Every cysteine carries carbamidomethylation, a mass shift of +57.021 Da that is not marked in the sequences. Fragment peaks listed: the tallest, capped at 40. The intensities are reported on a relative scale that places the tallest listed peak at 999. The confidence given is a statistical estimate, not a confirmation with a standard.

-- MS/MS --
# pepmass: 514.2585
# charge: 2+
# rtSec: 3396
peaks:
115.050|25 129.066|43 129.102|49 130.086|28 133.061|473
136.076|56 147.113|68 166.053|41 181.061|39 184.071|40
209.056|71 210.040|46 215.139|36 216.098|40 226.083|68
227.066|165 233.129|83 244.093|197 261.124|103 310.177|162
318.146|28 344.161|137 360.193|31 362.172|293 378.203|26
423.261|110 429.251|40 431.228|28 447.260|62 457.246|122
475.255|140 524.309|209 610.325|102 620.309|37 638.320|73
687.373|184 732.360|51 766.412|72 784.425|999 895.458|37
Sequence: DQPYTLYK, confident, 99%
Modified residues: none
Molecular formula: C48H70N10O15
Precursor mass error: +0.2 ppm
Neutral mass: 1026.502 Da
Peak identities: 129.10: y1-H2O, 130.09: y1-NH3, 136.08: immonium Y, 147.11: y1, 215.14: TL internal, 216.10: a2, 226.08: b2-H2O, 227.07: b2-NH3, 233.13: PY-CO internal, 244.09: b2, 261.12: PY internal, 310.18: y2, 344.16: PYT-H2O internal, 360.19: YTL-H2O internal, 362.17: PYT internal, 378.20: YTL internal, 423.26: y3, 475.26: PYTL internal, 524.31: y4, 638.32: PYTLY internal, 687.37: y5, 766.41: y6-H2O, 784.43: y6, 895.46: y7-NH3

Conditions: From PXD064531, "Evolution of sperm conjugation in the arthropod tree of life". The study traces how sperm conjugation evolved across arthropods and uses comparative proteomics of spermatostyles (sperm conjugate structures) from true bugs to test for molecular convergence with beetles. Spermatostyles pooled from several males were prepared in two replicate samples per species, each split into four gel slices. Conditions of this sample: organism: Cuerna striata; material: spermatostyles (pooled from several males); extract: SDS-PAGE gel slice, in-gel tryptic digest; fraction: gel slice 2. Enzyme: trypsin. The instrument was Orbitrap Fusion Lumos.